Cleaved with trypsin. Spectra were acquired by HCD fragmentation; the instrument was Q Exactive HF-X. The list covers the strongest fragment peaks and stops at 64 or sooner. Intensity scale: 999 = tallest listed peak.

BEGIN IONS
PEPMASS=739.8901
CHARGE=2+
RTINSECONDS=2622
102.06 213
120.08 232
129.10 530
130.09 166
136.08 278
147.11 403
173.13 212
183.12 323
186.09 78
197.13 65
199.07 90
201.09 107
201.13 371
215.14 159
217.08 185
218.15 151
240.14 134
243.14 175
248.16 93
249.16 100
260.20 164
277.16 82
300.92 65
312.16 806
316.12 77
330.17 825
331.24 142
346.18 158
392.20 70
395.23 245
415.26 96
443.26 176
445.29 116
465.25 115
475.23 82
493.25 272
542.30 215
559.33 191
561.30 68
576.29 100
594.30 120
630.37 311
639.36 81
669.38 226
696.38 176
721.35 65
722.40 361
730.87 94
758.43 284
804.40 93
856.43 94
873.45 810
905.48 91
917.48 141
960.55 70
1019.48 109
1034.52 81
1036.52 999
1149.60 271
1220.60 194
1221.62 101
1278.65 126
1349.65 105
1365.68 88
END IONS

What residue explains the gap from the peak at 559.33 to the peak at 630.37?
The distance between the peaks is 71.04, which fits the residue mass of alanine (A), 71.04.

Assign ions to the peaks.
ion	m/z
y1 +K	147.11
y2 +L	260.20
y3 +A	331.24
y4 +N	445.29
y5 +N	559.33
y6 +A	630.37
y7 +Q	758.43
y8 +D	873.45
y9 +Y	1036.52
y10 +L	1149.60
y11 +E	1278.65
y12 +S	1365.68
b2 +LS	201.13
b3 +E	330.17
b4 +L	443.26
b6 +YD	721.35
y1-H2O	129.10
y1-NH3	130.09
y5-NH3	542.30
y8-NH3	856.43
b2-H2O	183.12
b3-H2O	312.16
a2	173.13
a4	415.26
int(AN)	186.09
int(SE-H2O)	199.07
int(EL-CO)	215.14
int(SE)	217.08
int(EL)	243.14
int(LY-CO)	249.16
int(LY)	277.16
imm E	102.06
imm Y	136.08

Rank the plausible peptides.
LSELYDQANNALK
Certainty: 99%